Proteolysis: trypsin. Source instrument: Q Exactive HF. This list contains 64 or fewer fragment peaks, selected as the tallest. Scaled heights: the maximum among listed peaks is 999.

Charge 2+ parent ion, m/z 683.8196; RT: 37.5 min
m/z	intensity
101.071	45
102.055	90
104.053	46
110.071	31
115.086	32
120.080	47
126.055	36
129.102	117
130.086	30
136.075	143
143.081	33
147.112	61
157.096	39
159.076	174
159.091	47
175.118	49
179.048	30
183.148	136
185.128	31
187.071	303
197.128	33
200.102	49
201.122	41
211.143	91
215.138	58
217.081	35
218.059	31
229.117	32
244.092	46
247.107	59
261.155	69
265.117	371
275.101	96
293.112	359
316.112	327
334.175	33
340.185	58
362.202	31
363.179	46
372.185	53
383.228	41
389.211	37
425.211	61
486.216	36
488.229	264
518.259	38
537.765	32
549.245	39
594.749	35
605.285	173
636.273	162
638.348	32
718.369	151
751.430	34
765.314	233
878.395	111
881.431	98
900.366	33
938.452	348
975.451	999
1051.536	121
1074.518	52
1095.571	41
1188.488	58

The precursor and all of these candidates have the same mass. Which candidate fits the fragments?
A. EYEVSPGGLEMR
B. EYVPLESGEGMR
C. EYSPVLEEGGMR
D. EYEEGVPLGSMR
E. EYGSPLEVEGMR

B; EYVPLESGEGMR.

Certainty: almost certain, 99%
Peak assignments:
a1+ 102.055
immonium M 104.053
immonium Y 136.075
internal GE-CO 159.076
y1+ 175.118
internal PL-CO 183.148
internal GE 187.071
internal VP 197.128
internal PL 211.143
internal ES 217.081
internal GEG 244.092
a2+ 265.117
b2-H2O+ 275.101
b2+ 293.112
internal PLE 340.185
y3+ 363.179
y9++ 488.229
y10++ 537.765
y5+ 549.245
y6+ 636.273
y7+ 765.314
y8+ 878.395
y9+ 975.451
y10+ 1074.518